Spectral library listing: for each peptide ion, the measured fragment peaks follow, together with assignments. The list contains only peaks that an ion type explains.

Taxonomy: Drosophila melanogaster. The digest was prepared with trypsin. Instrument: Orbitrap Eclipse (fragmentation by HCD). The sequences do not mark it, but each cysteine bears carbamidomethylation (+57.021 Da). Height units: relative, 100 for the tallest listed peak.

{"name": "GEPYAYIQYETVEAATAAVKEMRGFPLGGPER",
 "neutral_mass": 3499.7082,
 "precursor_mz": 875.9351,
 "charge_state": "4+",
 "mz_array": [159.076, 173.128, 175.119, 187.071, 201.123, 207.113, 228.134, 233.128, 235.108, 242.150, 249.159, 261.124, 265.118, 277.155, 284.124, 293.113, 332.160, 348.191, 398.172, 405.213, 419.191, 421.171, 447.187, 490.229, 495.223, 518.224, 608.308, 673.338, 681.287, 696.357, 725.392, 736.365, 737.378, 786.917, 794.368, 806.077, 822.437, 829.419, 829.667, 829.918, 857.954, 860.433, 903.118, 908.479, 929.479, 935.489, 943.997, 944.497, 979.511, 1035.031, 1035.529, 1044.036, 1093.572, 1135.590, 1144.095, 1200.108, 1208.615, 1281.643, 1290.147, 1345.169, 1345.668, 1354.176, 1410.720, 1411.221],
 "intensity_array": [13, 7, 9, 12, 10, 18, 5, 49, 13, 23, 12, 37, 5, 6, 9, 11, 48, 6, 6, 15, 5, 9, 6, 7, 33, 19, 20, 8, 13, 5, 7, 21, 15, 14, 6, 5, 26, 12, 29, 28, 29, 14, 10, 40, 8, 9, 46, 62, 69, 6, 10, 100, 46, 6, 56, 12, 47, 11, 58, 5, 12, 21, 6, 14],
 "annotation": ["a2", "int(TV-CO)", "y1", "b2", "int(TV)", "int(YA-CO)", "int(LGG)", "int(PY-CO)", "int(YA)", "int(IQ)", "int(YI-CO)", "int(PY)", "int(YE-CO)", "int(YI)", "b3", "int(YE)", "int(PYA)", "int(AYI)", "int(YAY)", "int(YIQ)", "a4", "int(QYE)", "b4", "a5", "int(PYAY)", "b5", "int(PYAYI)", "y12(2+)", "b6", "y20(3+)", "y7", "int(PYAYIQ)", "y13(2+)", "y14(2+)", "b7", "y23(3+)", "y15(2+)", "y30(4+)", "y30(4+)+i", "y30(4+)+2i", "y16(2+)", "y24(3+)", "y25(3+)", "y17(2+)", "y9", "y18-NH3(2+)", "y18(2+)", "y18(2+)+i", "y19(2+)", "y20-H2O(2+)", "y20-NH3(2+)", "y20(2+)", "y21(2+)", "y22-NH3(2+)", "y22(2+)", "y23-NH3(2+)", "y23(2+)", "y24-NH3(2+)", "y24(2+)", "y25-H2O(2+)", "y12", "y25(2+)", "y26(2+)", "y26(2+)+i"]}
Reliability: high

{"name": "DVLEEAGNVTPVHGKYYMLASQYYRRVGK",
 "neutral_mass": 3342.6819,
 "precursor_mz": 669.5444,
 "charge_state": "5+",
 "mz_array": [169.134, 172.072, 173.128, 183.113, 186.124, 187.108, 197.129, 201.124, 215.103, 215.139, 231.098, 241.082, 243.109, 243.134, 259.093, 328.187, 334.188, 614.334, 707.367, 736.394, 740.389, 772.740, 806.422, 817.927, 839.445, 877.457, 896.467, 899.458, 920.144, 963.159, 963.500, 983.508, 992.016, 1052.038, 1060.545, 1110.078, 1158.606, 1209.130],
 "intensity_array": [6, 7, 8, 6, 9, 100, 6, 6, 37, 27, 9, 9, 9, 25, 6, 10, 4, 6, 43, 14, 5, 58, 32, 12, 8, 8, 15, 22, 13, 8, 19, 4, 43, 5, 32, 6, 45, 14],
 "annotation": ["int(PV-CO)", "int(GN)", "int(VT-CO)", "int(VT-H2O)", "y2-H2O", "a2", "int(PV)", "int(VT)", "b2", "int(LE-CO)", "int(EE-CO)", "int(EE-H2O)", "int(AGN)", "int(LE)", "int(EE)", "b3", "int(PVH)", "y10(2+)", "y17(3+)", "y12(2+)", "y18(3+)", "y19(3+)", "y20(3+)", "y13(2+)", "y21(3+)", "y22(3+)", "y23(3+)", "y14(2+)", "y24(3+)", "y25(3+)", "y15(2+)", "y16-NH3(2+)", "y16(2+)", "y17-NH3(2+)", "y17(2+)", "y18(2+)", "y19(2+)", "y20(2+)"]}
Reliability: high

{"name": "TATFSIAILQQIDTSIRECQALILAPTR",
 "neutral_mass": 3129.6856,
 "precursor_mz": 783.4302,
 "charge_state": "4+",
 "mz_array": [173.092, 175.119, 256.130, 272.161, 274.139, 313.187, 356.193, 370.206, 373.219, 403.197, 426.270, 444.256, 557.340, 603.313, 670.424, 674.350, 692.363, 787.432, 805.444, 814.449, 864.972, 922.486, 979.027, 1034.047, 1043.058, 1043.558, 1098.579, 1107.090, 1157.619, 1163.626, 1164.129, 1255.690],
 "intensity_array": [17, 17, 10, 8, 8, 7, 7, 8, 21, 7, 7, 34, 69, 7, 39, 23, 17, 14, 15, 12, 31, 100, 52, 14, 33, 48, 20, 23, 7, 10, 23, 7],
 "annotation": ["b2", "y1", "b3-H2O", "int(SIA)", "b3", "int(QAL)", "y3-NH3", "int(LQQ)", "y3", "b4-H2O", "int(AILQ)", "y4", "y5", "b6-H2O", "y6", "b7-H2O", "b7", "b8-H2O", "b8", "y14(2+)", "y15(2+)", "y16(2+)", "y17(2+)", "y18-H2O(2+)", "y18(2+)", "y18(2+)+i", "y19-NH3(2+)", "y19(2+)", "b11-NH3", "y20(2+)", "y20(2+)+i", "y22(2+)"]}
Reliability: high